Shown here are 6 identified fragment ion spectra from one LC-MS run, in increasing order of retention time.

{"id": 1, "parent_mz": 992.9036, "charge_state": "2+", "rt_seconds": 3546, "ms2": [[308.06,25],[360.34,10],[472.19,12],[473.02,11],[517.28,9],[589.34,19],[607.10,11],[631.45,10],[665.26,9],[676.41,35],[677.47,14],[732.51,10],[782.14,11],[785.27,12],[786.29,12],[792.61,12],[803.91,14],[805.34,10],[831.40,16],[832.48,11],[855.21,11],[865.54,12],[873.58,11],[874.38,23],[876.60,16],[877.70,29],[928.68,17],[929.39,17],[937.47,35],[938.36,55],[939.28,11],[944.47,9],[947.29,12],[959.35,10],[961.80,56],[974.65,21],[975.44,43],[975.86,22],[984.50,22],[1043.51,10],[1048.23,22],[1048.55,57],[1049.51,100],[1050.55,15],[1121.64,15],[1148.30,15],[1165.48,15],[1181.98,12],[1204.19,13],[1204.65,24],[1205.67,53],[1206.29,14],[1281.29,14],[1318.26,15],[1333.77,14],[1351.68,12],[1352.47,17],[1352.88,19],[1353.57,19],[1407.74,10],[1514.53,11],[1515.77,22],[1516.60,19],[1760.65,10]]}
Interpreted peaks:
308.06 → b2
360.34 → y4
589.34 → y7
676.41 → y8
677.47 → y8 M+1
805.34 → y9
876.60 → y10
937.47 → b7
1048.55 → y12
1204.65 → y14
1351.68 → y15
Candidate: M(ox)C(cam)YYM(ox)GVGDAESGTAGGVK
Match confidence: very high
Mods: oxidation on M1, carbamidomethylation on C2 and oxidation on M5; Protein's organism: Prymnesium parvum; Observed mass: 1983.793 Da; Residues the ladder does not order: M1-C2, G6-V7, G8-D9, G13-A15, G16-K19

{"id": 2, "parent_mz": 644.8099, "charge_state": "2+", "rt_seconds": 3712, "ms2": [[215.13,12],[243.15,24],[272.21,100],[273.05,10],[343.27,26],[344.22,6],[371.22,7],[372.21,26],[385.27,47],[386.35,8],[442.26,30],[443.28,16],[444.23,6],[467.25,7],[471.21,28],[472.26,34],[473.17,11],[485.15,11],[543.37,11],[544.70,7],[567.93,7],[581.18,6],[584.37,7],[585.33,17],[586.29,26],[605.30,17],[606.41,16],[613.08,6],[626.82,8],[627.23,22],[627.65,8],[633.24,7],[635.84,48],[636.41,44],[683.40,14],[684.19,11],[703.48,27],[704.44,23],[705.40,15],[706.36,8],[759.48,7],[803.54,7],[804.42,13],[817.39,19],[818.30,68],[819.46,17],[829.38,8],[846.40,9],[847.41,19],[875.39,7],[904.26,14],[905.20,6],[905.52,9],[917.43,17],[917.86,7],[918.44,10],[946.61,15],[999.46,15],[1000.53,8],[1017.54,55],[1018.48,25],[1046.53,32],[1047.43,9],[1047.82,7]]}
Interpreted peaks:
215.13 → a2
243.15 → b2
272.21 → y2
372.21 → b3
385.27 → y3
386.35 → y3 M+1
471.21 → b4
472.26 → y4
473.17 → y4 M+1
543.37 → y5
586.29 → b5
635.84 → precursor-H2O++
703.48 → y6
817.39 → b7
818.30 → y7
819.46 → y7 M+1
904.26 → b8
905.20 → b8 M+1
917.43 → y8
999.46 → b9-H2O
1000.53 → b9-H2O M+1
1017.54 → b9
1018.48 → b9 M+1
1046.53 → y9
1047.43 → y9 M+1
Candidate: LEEVDC(cam)ASLPR
Match confidence: very high
Mods: carbamidomethylation on C6; Protein's organism: Prymnesium parvum; Observed mass: 1287.605 Da; Residues the ladder does not order: L1-E2, P10-R11

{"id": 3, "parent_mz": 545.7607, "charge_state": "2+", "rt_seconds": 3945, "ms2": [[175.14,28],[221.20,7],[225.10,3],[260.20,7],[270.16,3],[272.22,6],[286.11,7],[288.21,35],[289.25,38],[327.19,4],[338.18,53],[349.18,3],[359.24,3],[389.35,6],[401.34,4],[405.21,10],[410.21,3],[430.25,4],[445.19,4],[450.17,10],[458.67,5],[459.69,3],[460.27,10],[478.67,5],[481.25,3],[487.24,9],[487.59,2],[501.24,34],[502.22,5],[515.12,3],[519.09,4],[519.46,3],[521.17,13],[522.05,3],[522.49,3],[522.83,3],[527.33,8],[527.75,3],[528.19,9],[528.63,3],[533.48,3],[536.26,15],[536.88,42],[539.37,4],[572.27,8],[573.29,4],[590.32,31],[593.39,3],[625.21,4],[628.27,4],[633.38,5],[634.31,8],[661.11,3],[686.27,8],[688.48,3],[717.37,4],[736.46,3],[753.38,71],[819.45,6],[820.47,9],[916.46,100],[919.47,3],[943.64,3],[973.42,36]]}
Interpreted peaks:
175.14 → y2
338.18 → y3
405.21 → b3
487.24 → b8++
501.24 → y4
536.88 → precursor-H2O++
590.32 → b5
686.27 → y6
753.38 → b6
916.46 → b7
973.42 → b8
Candidate: KFENAYYGV
Match confidence: very high
Mods: none; Protein's organism: Prymnesium parvum; Observed mass: 1089.507 Da; Residues the ladder does not order: K1-E3, N4-A5

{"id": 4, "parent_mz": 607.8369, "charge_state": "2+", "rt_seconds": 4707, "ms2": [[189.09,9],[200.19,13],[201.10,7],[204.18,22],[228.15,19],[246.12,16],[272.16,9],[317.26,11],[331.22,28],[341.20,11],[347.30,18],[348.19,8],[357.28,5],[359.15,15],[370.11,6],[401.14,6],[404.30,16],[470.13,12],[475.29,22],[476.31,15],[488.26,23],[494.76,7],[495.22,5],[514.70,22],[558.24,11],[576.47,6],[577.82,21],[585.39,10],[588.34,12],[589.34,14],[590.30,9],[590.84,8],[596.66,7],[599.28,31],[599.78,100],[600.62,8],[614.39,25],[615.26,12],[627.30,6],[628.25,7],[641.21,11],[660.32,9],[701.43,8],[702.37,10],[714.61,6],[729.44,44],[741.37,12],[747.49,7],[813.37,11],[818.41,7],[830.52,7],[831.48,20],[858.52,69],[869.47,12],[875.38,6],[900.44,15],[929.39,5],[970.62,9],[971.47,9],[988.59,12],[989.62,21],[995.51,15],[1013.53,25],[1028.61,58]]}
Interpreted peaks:
228.15 → y2-H2O
246.12 → y2
272.16 → b3
347.30 → y3
357.28 → a4
475.29 → y4
588.34 → y5
599.28 → precursor-H2O++
599.78 → precursor-NH3++
627.30 → b6
701.43 → y6
830.52 → y7
Candidate: AEAIELLQTAR
Match confidence: high
Mods: none; Protein's organism: Prymnesium parvum; Observed mass: 1213.659 Da; Residues the ladder does not order: A1-A3, A10-R11

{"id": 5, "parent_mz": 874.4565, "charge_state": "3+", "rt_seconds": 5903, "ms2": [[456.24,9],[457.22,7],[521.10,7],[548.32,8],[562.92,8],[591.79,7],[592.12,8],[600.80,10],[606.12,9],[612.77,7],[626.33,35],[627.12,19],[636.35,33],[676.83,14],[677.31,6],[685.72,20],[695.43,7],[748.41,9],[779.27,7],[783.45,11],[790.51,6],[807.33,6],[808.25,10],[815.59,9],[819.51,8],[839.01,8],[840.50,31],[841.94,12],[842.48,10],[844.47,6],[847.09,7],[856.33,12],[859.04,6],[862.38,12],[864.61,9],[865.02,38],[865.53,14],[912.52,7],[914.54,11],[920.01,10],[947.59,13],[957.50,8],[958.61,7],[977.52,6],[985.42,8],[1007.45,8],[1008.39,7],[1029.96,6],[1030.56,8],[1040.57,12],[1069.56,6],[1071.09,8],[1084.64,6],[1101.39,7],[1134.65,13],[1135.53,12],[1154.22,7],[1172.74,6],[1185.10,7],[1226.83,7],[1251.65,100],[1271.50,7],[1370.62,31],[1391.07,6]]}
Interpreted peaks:
600.80 → b12++
626.33 → y12++
636.35 → b13++
676.83 → b14-H2O++
685.72 → b14++
783.45 → y7
840.50 → y8
847.09 → y17++
920.01 → b19++
1040.57 → y10
1101.39 → b11
1251.65 → y12
1271.50 → b13
1370.62 → b14
Candidate: IGSHSFDANATVAVPNSLGPGELLVR
Match confidence: high
Mods: none; Protein's organism: Prymnesium parvum; Observed mass: 2620.348 Da; Residues the ladder does not order: I1-N9, A10-T11, P15-N16, S17-L18, P20-R26

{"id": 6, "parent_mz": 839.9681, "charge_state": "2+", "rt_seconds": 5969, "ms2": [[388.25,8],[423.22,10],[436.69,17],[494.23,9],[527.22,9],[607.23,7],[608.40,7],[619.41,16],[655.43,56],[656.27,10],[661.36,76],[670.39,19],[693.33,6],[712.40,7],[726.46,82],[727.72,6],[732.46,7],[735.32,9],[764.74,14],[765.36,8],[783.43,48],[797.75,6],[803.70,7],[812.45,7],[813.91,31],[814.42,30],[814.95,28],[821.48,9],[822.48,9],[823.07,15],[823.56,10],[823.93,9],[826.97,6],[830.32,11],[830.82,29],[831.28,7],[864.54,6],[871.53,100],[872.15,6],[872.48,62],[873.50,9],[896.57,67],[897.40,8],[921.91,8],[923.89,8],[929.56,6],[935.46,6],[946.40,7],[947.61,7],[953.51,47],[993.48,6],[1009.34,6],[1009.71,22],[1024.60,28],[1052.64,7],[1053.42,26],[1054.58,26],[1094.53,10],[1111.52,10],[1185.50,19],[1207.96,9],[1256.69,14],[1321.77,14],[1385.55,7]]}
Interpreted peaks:
655.43 → y7
656.27 → y7 M+1
661.36 → y15++
670.39 → b7
726.46 → y8
765.36 → b8-H2O
783.43 → b8
812.45 → a9
822.48 → y9-NH3 or b9-H2O
830.82 → precursor-H2O++
896.57 → y10
897.40 → y10 M+1
935.46 → b10-H2O
953.51 → b10
1009.71 → y11
1024.60 → b11
1321.77 → y15
Candidate: DLEPSGALGIAPALGVAK
Match confidence: high
Mods: none; Protein's organism: Prymnesium parvum; Observed mass: 1677.922 Da; Residues the ladder does not order: D1-E3, P4-A7, G9-I10, P12-K18

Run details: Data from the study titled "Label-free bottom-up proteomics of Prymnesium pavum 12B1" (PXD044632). The sample was obtained from Prymnesium parvum. Peptides were produced with trypsin as the protease. The fragmentation method was CID, and the measurements were made on Orbitrap Fusion. Low-resolution MS/MS; allow 0.5 m/z on fragment masses.